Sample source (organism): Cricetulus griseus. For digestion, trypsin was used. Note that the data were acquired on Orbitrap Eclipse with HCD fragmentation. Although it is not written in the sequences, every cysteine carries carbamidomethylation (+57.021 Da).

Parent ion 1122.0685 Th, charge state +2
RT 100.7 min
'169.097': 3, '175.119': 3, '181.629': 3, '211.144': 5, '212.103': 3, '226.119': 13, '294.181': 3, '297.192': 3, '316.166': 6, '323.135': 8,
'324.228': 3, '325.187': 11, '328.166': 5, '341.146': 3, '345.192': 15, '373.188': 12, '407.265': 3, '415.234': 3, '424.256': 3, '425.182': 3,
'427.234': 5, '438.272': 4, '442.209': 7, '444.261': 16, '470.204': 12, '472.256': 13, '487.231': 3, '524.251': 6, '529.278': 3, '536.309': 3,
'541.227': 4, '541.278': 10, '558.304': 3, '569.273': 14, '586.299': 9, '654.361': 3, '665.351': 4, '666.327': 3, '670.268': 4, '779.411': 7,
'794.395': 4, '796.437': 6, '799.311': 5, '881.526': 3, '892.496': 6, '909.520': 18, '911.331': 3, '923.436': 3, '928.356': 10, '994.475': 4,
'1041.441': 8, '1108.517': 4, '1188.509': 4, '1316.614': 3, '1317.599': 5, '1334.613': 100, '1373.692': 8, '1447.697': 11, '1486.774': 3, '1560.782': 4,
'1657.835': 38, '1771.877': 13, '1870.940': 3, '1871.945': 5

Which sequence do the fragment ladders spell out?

A precursor at m/z 1122.0685 with charge 2+ means a neutral mass of 2242.122 Da.

Series: y; read from: C-terminus; start: water plus a proton (19.018):
y2 294.181: +275.163 = a gap that fits F + K (order open)
y3 407.265: +113.084 = L/I
y4 536.309: +129.044 = E
y5 665.351: +129.042 = E
y6 794.395: +129.044 = E
y7 923.436: +129.041 = E
y8 994.475: +71.039 = A
y9 1108.517: +114.042 = N
y11 1334.613: +226.096 = a gap that fits E + P (order open)
y12 1447.697: +113.084 = L/I
y13 1560.782: +113.085 = L/I
y14 1657.835: +97.053 = P
y15 1771.877: +114.042 = N
y16 1870.940: +99.063 = V
Last y ion to whole peptide (MH+): 372.19 = a gap of unknown composition

Reading the b ions from the N-terminus, with a proton (1.007) as the start:
b ion 226.119: +225.112 = a gap that fits P + Q (order open)
b ion 373.188: +147.069 = F
b ion 472.256: +99.068 = V
b ion 586.299: +114.043 = N
b ion 796.437: +210.138 = a gap that fits L/I + P (order open)
b ion 909.520: +113.083 = L/I

Result: [225.112]FVNPLL[226.096]NAEEEEL[275.163], incomplete where a mass is shown. L stands for leucine or isoleucine, which have the same mass.

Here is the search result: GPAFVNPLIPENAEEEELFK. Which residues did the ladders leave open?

225.112 Da is GPA, whose residues add up to 225.111.
226.096 Da is PE, whose residues add up to 226.095.
275.163 Da is FK, whose residues add up to 275.163.
Peptide mass: 2242.116 Da (calculated).

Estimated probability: 0.99
Annotation:
294.181	y2+
407.265	y3+
536.309	y4+
665.351	y5+
794.395	y6+
923.436	y7+
994.475	y8+
1108.517	y9+
1334.613	y11+
1447.697	y12+
1560.782	y13+
1657.835	y14+
1771.877	y15+
1870.940	y16+
226.119	b3+
373.188	b4+
472.256	b5+
586.299	b6+
796.437	b8+
909.520	b9+
569.273	b6-NH3+
666.327	b7-NH3+
779.411	b8-NH3+
892.496	b9-NH3+
345.192	a4+
444.261	a5+
558.304	a6+
881.526	a9+
169.097	int(PA)
211.144	int(PL)
212.103	int(NP)
316.166	int(PAF)
323.135	int(PEN-H2O)
324.228	int(PLI)
325.187	int(NPL)
341.146	int(PEN)
415.234	int(PAFV)
424.256	int(VNPL)
438.272	int(NPLI)
529.278	int(PAFVN)
541.227	int(PENAE)
670.268	int(PENAEE)
1871.945	y16+ 13C